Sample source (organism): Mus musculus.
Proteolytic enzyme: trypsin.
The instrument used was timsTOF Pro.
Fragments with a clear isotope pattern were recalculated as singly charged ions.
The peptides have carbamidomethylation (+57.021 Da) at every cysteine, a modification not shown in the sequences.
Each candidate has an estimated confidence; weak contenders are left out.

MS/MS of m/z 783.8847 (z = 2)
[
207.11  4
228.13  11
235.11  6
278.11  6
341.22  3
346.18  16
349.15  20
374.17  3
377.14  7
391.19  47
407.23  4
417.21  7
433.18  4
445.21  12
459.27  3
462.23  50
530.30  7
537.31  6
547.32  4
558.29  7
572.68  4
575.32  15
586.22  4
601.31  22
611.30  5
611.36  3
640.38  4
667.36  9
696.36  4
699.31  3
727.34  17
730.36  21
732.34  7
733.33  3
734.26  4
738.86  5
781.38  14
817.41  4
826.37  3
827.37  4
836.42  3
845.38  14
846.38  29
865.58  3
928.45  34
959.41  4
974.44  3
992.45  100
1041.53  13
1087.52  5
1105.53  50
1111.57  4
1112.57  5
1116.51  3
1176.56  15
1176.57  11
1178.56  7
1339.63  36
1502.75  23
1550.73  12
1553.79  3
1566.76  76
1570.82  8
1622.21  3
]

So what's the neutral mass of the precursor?
Neutral mass = 2 × (m/z − 1.00728) = 1565.755 Da.

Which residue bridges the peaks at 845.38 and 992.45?
gap=147.07; residue=phenylalanine (F); residue mass=147.07

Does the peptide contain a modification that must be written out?
Yes. To report: oxidation on M11.

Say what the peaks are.
407.23 [y3] | 601.31 [y5] | 730.36 [y6] | 845.38 [y7] | 992.45 [y8] | 1105.53 [y9] | 1176.57 [y10] | 1339.63 [y11] | 727.34 [y12^2] | 228.13 [b2] | 391.19 [b3] | 462.23 [b4] | 575.32 [b5] | 537.31 [y5-64] | 781.38 [y7-64] | 827.37 [y7-18] | 928.45 [y8-64] | 974.44 [y8-18] | 1041.53 [y9-64] | 1087.52 [y9-18] | 1112.57 [y10-64] | 374.17 [b3-17] | 445.21 [b4-17] | 558.29 [b5-17] | 547.32 [a5] | 1566.76 [precursor] | 207.11 [internal YA-28] | 235.11 [internal YA] | 278.11 [internal NY] | 349.15 [internal NYA]

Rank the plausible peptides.
LNYAIFDEGHM(ox)LK
Reliability: almost certain, 99%

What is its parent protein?
SWI/SNF-related matrix-associated actin-dependent regulator of chromatin subfamily A containing DEAD/H box 1 (Smarcad1, Q04692), residues 617 to 629.